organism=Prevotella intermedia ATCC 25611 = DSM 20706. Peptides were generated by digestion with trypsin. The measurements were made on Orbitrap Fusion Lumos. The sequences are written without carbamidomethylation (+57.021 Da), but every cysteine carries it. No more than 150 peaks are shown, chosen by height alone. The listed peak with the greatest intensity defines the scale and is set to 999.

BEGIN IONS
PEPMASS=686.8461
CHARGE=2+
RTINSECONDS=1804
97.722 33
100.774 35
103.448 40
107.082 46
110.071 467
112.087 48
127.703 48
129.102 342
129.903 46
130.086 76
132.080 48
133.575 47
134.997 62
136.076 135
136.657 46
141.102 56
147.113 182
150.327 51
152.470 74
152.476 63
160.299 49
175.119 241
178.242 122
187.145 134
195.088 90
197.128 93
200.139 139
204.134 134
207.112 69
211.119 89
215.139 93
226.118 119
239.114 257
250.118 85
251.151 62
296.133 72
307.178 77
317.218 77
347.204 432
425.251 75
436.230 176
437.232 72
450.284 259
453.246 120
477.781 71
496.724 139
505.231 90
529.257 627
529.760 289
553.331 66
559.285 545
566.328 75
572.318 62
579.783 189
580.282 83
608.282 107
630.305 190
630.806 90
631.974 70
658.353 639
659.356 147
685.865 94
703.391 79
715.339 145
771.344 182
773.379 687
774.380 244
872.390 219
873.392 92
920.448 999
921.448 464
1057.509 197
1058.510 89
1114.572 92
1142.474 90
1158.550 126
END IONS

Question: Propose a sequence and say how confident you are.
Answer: ITTHFDVPDTAR, probability 99%

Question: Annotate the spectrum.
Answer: H immonium 110.071, R-NH3 immonium 112.087, y1 175.119, a2 187.145, b2-H2O 197.128, int(TH-CO) 211.119, b2 215.139, int(TH) 239.114, y3 347.204, a4 425.251, b4 453.246, y9 2+ 529.257, y9 2+ iso1 529.760, y5 559.285, y10 2+ 579.783, y10 2+ iso1 580.282, y11 2+ 630.305, y11 2+ iso1 630.806, y6 658.353, y6 iso1 659.356, b6 715.339, y7 773.379, y7 iso1 774.380, y8 920.448, y8 iso1 921.448, y9 1057.509, y9 iso1 1058.510, y10 1158.550

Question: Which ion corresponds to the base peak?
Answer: Ion: y8. m/z: 920.448. Corresponds to the last 8 residues (FDVPDTAR), charge 1+.

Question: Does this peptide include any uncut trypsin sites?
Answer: None were missed.

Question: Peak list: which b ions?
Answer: b2, b4 and b6.